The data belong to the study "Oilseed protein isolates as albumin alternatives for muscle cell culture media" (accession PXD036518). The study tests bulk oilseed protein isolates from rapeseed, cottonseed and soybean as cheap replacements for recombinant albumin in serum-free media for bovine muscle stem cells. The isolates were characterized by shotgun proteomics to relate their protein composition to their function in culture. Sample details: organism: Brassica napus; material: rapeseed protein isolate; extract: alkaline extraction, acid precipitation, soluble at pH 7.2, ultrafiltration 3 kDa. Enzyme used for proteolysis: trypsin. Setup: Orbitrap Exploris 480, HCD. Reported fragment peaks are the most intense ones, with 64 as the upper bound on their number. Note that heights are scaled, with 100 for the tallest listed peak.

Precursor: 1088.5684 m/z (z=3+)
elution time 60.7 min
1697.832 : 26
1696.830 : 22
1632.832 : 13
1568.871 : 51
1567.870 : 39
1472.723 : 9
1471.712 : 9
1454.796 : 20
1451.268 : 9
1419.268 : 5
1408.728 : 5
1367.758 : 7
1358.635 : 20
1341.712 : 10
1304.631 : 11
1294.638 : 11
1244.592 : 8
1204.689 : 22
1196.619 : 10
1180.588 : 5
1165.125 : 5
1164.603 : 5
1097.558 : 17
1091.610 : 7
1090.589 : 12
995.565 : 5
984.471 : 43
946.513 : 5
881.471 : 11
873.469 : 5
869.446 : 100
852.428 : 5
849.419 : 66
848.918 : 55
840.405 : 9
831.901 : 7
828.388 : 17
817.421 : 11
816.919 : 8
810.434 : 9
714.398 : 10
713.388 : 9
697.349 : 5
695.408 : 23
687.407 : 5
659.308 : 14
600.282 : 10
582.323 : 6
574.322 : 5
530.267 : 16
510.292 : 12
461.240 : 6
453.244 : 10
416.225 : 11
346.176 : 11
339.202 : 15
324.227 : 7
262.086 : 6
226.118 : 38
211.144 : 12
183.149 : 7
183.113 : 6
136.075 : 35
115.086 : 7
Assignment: VTYPIIADPNKEIIPQLNM[Oxidation]IDPIENGPSR
Match confidence: 0.99
Not ruled out: none close
Mods: oxidation on M19
Monoisotopic mass: 3262.6908 Da
Share of listed intensity explained: 81%
Backbone bonds with an ion: 16 of 28
Order not shown by the fragments: V1-P4, A7-D8, P9-E12, P15-Q16, P22-I23, G26-R29
Ion assignments:
136.075: imm(Y)
183.113: b2-H2O
183.149: internal PI-CO
211.144: internal PI
226.118: internal PQ
262.086: internal NM[Oxidation]
324.227: internal PII
339.202: internal IPQ
346.176: b3-H2O
416.225: y4
453.244: internal PQLN
461.240: b4
510.292: internal PIIAD
530.267: y5
574.322: b5
582.323: internal PNKEI
600.282: internal PQLNM[Oxidation]
659.308: y6
687.407: b6
695.408: internal PNKEII
816.919: y15-CH4SO(2+)
817.421: y15-CH4SO(2+) M+1
840.405: y15-NH3(2+)
848.918: y15(2+)
849.419: y15(2+) M+1
869.446: y8
873.469: b8
984.471: y9
1097.558: y10
1180.588: y11-CH4SO
1244.592: y11
1294.638: y12-CH4SO
1341.712: b12
1358.635: y12
1454.796: b13
1471.712: y13
1472.723: y13 M+1
1567.870: b14
1568.871: b14 M+1
1632.832: y15-CH4SO
1696.830: y15
1697.832: y15 M+1